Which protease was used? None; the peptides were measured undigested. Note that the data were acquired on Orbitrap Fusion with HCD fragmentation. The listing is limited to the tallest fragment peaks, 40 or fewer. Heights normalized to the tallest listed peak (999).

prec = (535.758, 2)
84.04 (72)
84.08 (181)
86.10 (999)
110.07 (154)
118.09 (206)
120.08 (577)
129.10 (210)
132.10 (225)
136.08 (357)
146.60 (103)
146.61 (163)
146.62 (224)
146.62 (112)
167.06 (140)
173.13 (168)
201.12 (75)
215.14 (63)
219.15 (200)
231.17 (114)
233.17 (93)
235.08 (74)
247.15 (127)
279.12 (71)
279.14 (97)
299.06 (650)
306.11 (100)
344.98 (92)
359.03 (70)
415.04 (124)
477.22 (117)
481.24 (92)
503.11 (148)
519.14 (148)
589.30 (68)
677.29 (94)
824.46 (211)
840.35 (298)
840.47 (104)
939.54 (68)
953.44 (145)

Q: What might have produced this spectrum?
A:
* SM(ox)ALEEYLV, probability 99%

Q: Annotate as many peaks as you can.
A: E-H2O immonium (84.04); L/I immonium (86.10); y1 (118.09); Y immonium (136.08); y2 (231.17); b2 (235.08); b3 (306.11); b6 (677.29); b7 (840.35); b8 (953.44)

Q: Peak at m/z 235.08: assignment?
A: Identity of m/z 235.08: b2 - the first 2 residues (SM), charge 1+.

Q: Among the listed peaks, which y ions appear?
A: y1 and y2.

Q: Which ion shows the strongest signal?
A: The ion observed at m/z 86.10 is L/I immonium. It represents the immonium ion of leucine or isoleucine.